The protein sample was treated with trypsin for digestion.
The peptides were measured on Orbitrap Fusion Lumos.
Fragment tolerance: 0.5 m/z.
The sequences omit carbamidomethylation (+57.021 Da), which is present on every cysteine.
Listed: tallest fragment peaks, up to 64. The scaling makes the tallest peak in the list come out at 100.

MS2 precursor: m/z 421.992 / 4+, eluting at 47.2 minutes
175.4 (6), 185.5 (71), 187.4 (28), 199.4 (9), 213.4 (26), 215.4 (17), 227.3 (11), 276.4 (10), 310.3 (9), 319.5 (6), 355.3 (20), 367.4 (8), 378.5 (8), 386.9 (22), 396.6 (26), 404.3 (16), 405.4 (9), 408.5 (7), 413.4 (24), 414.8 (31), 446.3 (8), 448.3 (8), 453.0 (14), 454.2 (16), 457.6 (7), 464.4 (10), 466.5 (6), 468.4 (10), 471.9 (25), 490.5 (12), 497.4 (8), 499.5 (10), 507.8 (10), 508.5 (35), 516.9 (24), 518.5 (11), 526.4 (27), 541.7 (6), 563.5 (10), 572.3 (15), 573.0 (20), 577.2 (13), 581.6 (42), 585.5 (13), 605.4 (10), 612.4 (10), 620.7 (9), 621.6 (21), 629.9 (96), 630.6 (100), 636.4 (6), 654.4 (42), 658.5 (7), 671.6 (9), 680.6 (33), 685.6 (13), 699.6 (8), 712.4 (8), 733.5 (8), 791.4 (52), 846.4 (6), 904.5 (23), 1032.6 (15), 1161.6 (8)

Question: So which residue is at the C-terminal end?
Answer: The residue is arginine (R).

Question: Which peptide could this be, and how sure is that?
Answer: LVLTPEQLHQLHTR
Conf.: almost certain, 99%

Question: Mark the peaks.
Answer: 175.4: y1+ | 213.4: b2+ | 276.4: y2+ | 413.4: y3+ | 453.0: y7++ | 454.2: y11+++ | 526.4: y4+ | 581.6: y9++ | 629.9: y10++ | 654.4: y5+ | 671.6: y11-H2O++ | 680.6: y11++ | 791.4: y6+ | 904.5: y7+ | 1032.6: y8+ | 1161.6: y9+